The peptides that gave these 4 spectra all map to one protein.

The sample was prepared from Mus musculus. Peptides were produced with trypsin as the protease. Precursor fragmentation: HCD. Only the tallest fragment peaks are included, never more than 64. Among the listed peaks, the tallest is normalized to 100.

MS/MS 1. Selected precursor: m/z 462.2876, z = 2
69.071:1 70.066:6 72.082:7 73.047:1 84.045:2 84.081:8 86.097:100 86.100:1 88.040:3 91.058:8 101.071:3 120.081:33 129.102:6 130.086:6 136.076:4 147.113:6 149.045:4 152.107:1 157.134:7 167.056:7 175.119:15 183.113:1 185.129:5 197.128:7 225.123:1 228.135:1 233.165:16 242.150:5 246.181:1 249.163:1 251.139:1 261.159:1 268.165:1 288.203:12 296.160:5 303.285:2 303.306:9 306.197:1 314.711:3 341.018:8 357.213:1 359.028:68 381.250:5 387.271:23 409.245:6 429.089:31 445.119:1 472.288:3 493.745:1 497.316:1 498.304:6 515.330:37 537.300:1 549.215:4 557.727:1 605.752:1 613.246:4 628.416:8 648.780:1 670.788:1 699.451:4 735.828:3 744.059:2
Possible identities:
  (pyro)-QLALQVLR: 99%
Interpreted peaks: y1+ (175.119), y2+ (288.203), y3+ (387.271), y4+ (515.330), y5+ (628.416), y5++ (314.711), y6+ (699.451), b2+ (225.123), b3+ (296.160), b4+ (409.245), b5+ (537.300), y4-H2O+ (497.316), y4-NH3+ (498.304), y5-NH3++ (306.197), a1+ (84.045), a2+ (197.128), a3+ (268.165), a4+ (381.250), internal-LA-CO (157.134), internal-LA (185.129), internal-QV (228.135), internal-LQ (242.150), Imm-V (72.082), Imm-L/I (86.097), Imm-Q (101.071)

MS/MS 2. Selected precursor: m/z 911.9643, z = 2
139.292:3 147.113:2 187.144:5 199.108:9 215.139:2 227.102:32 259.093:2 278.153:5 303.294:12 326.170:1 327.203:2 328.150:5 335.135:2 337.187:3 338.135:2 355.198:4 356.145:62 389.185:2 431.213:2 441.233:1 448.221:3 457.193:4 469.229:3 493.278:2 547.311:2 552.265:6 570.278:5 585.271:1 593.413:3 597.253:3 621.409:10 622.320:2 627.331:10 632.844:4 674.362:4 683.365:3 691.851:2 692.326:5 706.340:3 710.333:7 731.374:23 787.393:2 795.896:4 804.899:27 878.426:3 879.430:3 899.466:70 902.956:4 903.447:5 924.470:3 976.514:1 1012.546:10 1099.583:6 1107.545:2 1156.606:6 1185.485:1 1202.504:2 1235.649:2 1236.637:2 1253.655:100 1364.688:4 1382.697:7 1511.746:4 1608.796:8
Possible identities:
  LTPEEPGSLPAPNLEMK: 99%
Interpreted peaks: y1+ (147.113), y2+ (278.153), y6+ (731.374), y8+ (899.466), y9+ (1012.546), y10+ (1099.583), y11+ (1156.606), y12+ (1253.655), y12++ (627.331), y13+ (1382.697), y13++ (691.851), y14+ (1511.746), y15+ (1608.796), y15++ (804.899), b2+ (215.139), b4+ (441.233), b5+ (570.278), b9+ (924.470), y3-H2O+ (389.185), y12-H2O+ (1235.649), y12-NH3+ (1236.637), y13-H2O+ (1364.688), y15-H2O++ (795.896), b5-H2O+ (552.265), b7-H2O+ (706.340), a2+ (187.144), prec-H2O++ (902.956), prec-NH3++ (903.447), internal-TP (199.108), internal-PE (227.102), internal-EE (259.093), internal-TPE (328.150), internal-PEE-H2O (338.135), internal-PGSL (355.198), internal-PEE (356.145), internal-TPEE (457.193), internal-PAPNL (493.278), internal-PNLEM (585.271), internal-PEEPGS (597.253), internal-PAPNLE (622.320)

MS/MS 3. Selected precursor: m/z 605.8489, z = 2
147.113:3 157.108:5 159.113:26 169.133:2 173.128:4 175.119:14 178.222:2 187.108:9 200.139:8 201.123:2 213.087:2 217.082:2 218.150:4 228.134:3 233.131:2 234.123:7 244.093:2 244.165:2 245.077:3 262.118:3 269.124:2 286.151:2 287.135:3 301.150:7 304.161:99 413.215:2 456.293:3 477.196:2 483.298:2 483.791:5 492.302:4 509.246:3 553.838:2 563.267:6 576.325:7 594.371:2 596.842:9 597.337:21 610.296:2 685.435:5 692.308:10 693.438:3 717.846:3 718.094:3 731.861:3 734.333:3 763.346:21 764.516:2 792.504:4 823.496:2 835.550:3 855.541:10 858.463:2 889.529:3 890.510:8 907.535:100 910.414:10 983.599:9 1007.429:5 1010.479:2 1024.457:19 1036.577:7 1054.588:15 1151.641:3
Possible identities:
  RPVIQVVDER: 99%
Interpreted peaks: y1+ (175.119), y2+ (304.161), y7+ (858.463), y9+ (1054.588), b5+ (594.371), b6+ (693.438), b7+ (792.504), b8+ (907.535), b9+ (1036.577), y1-H2O+ (157.108), y2-H2O+ (286.151), y2-NH3+ (287.135), b8-H2O+ (889.529), b8-NH3+ (890.510), a7+ (764.516), prec-H2O++ (596.842), prec-NH3++ (597.337), internal-QV-CO (200.139), internal-DE-CO (217.082), internal-QV (228.134), internal-DE (245.077)

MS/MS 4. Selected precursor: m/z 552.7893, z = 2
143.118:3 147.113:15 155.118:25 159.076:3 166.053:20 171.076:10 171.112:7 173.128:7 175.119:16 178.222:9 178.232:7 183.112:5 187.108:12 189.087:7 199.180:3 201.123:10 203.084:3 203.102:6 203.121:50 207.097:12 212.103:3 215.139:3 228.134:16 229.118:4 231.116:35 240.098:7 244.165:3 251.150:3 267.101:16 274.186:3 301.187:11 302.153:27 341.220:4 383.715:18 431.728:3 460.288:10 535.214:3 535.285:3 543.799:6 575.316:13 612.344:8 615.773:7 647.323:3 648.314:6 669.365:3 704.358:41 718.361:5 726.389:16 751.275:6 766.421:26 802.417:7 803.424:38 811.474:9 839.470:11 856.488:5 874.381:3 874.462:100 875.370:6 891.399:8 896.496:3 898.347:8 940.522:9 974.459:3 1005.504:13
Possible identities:
  VMAVEDSVVR: 99%
Interpreted peaks: y1+ (175.119), y2+ (274.186), y4+ (460.288), y5+ (575.316), y6+ (704.358), y7+ (803.424), y8+ (874.462), y9+ (1005.504), b2+ (231.116), b3+ (302.153), a2+ (203.121), internal-AV-CO (143.118), internal-AV (171.112), internal-SV (187.108), internal-VE-CO (201.123), internal-MA (203.084), internal-VE (229.118)

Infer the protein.
Kinesin-like protein KIF18B (Kif18b, Q6PFD6).

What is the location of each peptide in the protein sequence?
VMAVEDSVVR (2-11), RPVIQVVDER (29-38), QLALQVLR (510-517), LTPEEPGSLPAPNLEMK (627-643).

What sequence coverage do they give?
They cover 5% of the protein, 45 of its 834 residues.